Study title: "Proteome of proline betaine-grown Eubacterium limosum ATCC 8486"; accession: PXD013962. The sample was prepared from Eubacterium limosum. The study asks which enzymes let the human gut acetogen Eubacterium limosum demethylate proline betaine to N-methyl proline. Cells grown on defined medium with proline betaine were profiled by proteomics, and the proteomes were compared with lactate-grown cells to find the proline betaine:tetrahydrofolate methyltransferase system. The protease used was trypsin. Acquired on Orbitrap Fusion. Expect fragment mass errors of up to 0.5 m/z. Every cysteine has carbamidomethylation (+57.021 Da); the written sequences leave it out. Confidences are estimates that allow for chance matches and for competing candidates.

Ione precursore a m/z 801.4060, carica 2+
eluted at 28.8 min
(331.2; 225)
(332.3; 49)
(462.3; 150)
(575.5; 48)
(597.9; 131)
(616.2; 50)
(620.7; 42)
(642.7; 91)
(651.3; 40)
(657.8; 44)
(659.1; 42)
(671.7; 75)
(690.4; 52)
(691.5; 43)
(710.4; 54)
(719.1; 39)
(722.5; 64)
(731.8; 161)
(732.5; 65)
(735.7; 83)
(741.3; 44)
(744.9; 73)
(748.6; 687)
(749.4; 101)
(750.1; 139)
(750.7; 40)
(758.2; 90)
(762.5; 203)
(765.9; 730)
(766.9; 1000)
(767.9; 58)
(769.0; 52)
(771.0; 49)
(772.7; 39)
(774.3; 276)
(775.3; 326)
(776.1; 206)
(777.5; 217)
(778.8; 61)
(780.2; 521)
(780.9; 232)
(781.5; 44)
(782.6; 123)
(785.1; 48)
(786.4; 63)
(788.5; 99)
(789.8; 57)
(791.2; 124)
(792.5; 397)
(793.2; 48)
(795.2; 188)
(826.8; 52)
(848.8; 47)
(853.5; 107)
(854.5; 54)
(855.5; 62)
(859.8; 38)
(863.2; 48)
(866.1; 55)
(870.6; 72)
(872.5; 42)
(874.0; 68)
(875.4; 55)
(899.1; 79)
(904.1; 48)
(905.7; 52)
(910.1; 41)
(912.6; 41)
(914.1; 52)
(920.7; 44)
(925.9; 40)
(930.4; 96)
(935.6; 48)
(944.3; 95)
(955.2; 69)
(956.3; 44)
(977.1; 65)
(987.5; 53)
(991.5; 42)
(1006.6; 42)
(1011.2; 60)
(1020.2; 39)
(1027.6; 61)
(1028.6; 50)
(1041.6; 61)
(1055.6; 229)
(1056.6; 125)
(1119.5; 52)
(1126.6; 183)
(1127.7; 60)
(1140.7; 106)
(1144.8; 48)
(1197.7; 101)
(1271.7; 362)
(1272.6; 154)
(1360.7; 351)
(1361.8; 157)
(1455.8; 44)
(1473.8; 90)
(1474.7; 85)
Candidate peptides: {"KIYAASDMFLMPSK": "high"}
Modified residues: none
Formula: C73H116N16O20S2
Monoisotopic mass: 1600.7993 Da
Precursor error: -1.2 ppm
Intensity explained: 26%
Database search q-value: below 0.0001
Observed mass: 1600.797 Da
Order not shown by the fragments: S6-D7, P12-K14
Fragment annotation: 792.5 -> precursor-H2O++ | 1271.7 -> b11 | 1360.7 -> y12 | 1055.6 -> y9 | 331.2 -> y3 | 1126.6 -> y10 | 1361.8 -> y12 isotope | 1272.6 -> b11 isotope | 462.3 -> y4 | 1056.6 -> y9 isotope | 853.5 -> y7 | 1140.7 -> b10 | 1197.7 -> y11 | 1473.8 -> y13 | 1474.7 -> y13 isotope | 722.5 -> y6 | 1027.6 -> b9 | 1127.7 -> y10 isotope | 854.5 -> y7 isotope | 1028.6 -> b9 isotope | 575.5 -> y5